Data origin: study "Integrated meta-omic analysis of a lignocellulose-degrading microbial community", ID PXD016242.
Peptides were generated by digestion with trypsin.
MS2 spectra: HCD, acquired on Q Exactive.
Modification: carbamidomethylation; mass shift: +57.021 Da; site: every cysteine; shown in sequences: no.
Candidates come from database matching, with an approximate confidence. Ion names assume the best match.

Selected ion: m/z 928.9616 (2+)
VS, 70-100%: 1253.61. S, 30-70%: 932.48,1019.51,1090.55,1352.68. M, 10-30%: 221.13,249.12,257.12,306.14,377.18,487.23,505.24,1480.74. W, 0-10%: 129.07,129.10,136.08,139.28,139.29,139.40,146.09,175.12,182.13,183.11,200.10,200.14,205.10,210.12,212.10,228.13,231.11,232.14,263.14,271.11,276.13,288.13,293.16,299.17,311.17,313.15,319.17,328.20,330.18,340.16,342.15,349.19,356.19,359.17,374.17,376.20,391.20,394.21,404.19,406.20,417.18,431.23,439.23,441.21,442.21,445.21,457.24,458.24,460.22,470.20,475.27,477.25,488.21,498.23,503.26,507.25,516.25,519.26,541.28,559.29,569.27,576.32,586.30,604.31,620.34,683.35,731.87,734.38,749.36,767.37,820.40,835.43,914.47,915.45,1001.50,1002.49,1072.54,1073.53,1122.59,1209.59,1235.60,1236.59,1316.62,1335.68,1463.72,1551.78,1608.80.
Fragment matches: 175.12 (y1+), 232.14 (y2+), 319.17 (y3+), 406.20 (y4+), 507.25 (y5+), 620.34 (y6+), 734.38 (y7+), 835.43 (y8+), 932.48 (y9+), 1019.51 (y10+), 1090.55 (y11+), 1253.61 (y12+), 1352.68 (y13+), 1480.74 (y14+), 1551.78 (y15+), 1608.80 (y16+), 249.12 (b2+), 306.14 (b3+), 377.18 (b4+), 505.24 (b5+), 604.31 (b6+), 767.37 (b7+), 914.47 (y9-H2O+), 915.45 (y9-NH3+), 1001.50 (y10-H2O+), 1002.49 (y10-NH3+), 1072.54 (y11-H2O+), 1235.60 (y12-H2O+), 1236.59 (y12-NH3+), 1463.72 (y14-NH3+), 731.87 (y14-H2O++), 231.11 (b2-H2O+), 288.13 (b3-H2O+), 359.17 (b4-H2O+), 487.23 (b5-H2O+), 488.21 (b5-NH3+), 586.30 (b6-H2O+), 749.36 (b7-H2O+), 820.40 (b8-H2O+), 221.13 (a2+), 349.19 (a4+), 477.25 (a5+), 576.32 (a6+), 129.07 (int(GA)), 200.10 (int(AQ)), 200.14 (int(QV-CO)), 205.10 (int(FG)), 228.13 (int(QV)), 257.12 (int(GAQ)), 263.14 (int(VY)), 276.13 (int(FGA)), 299.17 (int(AQV)), 313.15 (int(PTN)), 356.19 (int(GAQV)), 391.20 (int(QVY)), 404.19 (int(FGAQ)), 136.08 (imm. Y), 1073.53 (y11-H2O+ isotope)
What it could be:
#1 TFGAQVYASPTNLTSSGR [0.99]
Modified residues: none; Elemental formula: C80H125N23O28; Theoretical neutral mass: 1855.9064 Da; Precursor mass error: +1.2 ppm; Backbone bonds with an ion: 16 of 17; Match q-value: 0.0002; Source protein: Tryptophan synthase beta chain (trpB, A3DER4); Protein positions: 179-196; Organism: Acetivibrio thermocellus; Neutral mass: 1855.909 Da